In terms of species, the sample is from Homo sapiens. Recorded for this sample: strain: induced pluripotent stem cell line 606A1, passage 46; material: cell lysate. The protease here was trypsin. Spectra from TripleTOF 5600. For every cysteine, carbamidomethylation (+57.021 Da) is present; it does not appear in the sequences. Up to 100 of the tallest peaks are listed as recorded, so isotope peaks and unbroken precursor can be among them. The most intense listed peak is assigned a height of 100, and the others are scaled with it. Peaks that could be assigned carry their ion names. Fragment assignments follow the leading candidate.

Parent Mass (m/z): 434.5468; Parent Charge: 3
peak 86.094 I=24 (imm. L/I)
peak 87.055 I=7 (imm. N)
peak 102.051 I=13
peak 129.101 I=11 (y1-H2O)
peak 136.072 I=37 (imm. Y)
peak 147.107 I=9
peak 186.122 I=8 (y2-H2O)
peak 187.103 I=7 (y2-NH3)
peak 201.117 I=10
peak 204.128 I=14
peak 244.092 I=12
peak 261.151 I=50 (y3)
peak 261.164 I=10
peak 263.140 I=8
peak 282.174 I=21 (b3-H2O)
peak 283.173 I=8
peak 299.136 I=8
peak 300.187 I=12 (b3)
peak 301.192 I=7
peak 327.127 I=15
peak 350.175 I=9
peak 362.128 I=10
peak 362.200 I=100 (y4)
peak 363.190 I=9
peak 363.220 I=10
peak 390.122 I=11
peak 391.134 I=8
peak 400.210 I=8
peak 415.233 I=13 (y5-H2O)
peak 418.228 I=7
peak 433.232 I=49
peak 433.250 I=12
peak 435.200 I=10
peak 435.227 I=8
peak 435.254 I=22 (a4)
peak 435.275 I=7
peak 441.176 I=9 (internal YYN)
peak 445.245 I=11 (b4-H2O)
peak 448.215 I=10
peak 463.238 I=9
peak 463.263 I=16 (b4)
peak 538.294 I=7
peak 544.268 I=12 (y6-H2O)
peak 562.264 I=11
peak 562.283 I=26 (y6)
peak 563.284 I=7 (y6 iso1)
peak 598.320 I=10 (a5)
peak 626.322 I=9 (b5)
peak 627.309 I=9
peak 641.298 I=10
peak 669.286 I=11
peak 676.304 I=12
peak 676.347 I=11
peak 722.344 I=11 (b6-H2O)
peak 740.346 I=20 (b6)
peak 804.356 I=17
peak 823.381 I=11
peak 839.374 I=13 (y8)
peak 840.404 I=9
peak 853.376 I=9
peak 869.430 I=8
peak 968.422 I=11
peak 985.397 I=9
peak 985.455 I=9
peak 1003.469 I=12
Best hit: ISVYYNEATGGK (secure, 99%)
Chemical formula: C58H88N14O20; Precursor error: -8.7 ppm; Explained intensity: 50%; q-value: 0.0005; Protein: Tubulin beta chain (TUBB, P07437); Species: Homo sapiens; Measured neutral mass: 1300.619 Da; Order not shown by the fragments: I1-V3, E7-A8, G10-K12